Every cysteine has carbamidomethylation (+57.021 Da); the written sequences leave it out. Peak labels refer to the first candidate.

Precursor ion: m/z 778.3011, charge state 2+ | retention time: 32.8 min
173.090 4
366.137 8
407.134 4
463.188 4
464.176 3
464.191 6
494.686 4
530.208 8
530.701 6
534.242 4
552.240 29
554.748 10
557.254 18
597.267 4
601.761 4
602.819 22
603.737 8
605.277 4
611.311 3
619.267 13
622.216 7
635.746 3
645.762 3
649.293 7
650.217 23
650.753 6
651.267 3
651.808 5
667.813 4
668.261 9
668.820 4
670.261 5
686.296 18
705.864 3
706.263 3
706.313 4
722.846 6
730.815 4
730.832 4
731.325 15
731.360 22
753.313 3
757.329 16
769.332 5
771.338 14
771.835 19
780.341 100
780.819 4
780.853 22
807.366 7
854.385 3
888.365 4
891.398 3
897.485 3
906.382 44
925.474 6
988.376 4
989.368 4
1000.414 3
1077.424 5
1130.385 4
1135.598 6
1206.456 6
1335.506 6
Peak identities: 407.13 is int(AS[Phospho]PA); 552.24 is b6-H3PO4; 557.25 is int(PGTTAE); 649.29 is b7-H3PO4; 650.22 is b6; 651.27 is y6; 706.31 is b8-H3PO4; 807.37 is b9-H3PO4; 888.37 is y9-H2O; 906.38 is y9; 988.38 is b10-H2O; 989.37 is b10-NH3; 1077.42 is b11; 1206.46 is b12; 1335.51 is b13
Likeliest peptide: ENAS[Phospho]PAPGTTAEEAM
Match confidence: 0.99
Competing matches: none close
Modifications: phosphorylation on S4; Elemental formula: C59H95N16O29PS; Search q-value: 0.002; Source protein: Large proline-rich protein BAG6 (BAG6, P46379); Residues: 970-984; Protein's organism: Homo sapiens; Termini: one end was not made by the enzyme

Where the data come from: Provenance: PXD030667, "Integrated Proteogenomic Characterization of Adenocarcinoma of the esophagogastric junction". Material from Homo sapiens was analysed. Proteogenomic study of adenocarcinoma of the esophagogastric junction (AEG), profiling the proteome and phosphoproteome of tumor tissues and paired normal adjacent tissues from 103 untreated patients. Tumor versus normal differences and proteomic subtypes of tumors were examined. The digestion used trypsin. Data were collected on autoflex.